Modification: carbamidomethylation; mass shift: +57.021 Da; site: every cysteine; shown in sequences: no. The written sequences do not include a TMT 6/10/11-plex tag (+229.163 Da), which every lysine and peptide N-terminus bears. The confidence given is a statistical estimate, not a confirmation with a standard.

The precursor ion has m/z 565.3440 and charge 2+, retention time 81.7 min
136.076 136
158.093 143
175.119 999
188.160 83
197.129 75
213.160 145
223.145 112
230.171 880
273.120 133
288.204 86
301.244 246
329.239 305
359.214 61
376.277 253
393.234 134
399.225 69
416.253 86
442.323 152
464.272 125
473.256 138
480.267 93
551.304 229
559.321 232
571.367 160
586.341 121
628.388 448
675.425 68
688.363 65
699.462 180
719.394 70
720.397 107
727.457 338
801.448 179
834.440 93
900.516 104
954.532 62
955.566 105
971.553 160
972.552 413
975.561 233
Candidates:
1) VLEGVIDR [99%]
Elemental formula: C47[13C]4H89N12[15N]O15
Monoisotopic mass: 1128.6706 Da
Precursor error: +2.6 ppm
Share of listed intensity explained: 61%
Bond coverage: 6 of 7
Residues the ladder does not order: I6-D7
Assigned peaks:
175.119,y1
230.171,intact tag
628.388,b4
727.457,b5
329.239,b1
301.244,a1
559.321,y5
699.462,a5
801.448,y7
571.367,b3
442.323,b2
213.160,VI internal
158.093,y1-NH3
273.120,y2-NH3
955.566,b7
399.225,LEGV internal
688.363,y6

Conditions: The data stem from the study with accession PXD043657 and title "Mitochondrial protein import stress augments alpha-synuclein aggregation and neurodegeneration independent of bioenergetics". organism=Mus musculus. The sample: material: spinal cord, Triton X-100 insoluble fraction; extract: 0.5% Triton X-100 insoluble fraction. The proteins were cleaved with trypsin. The data come from Orbitrap Fusion Lumos.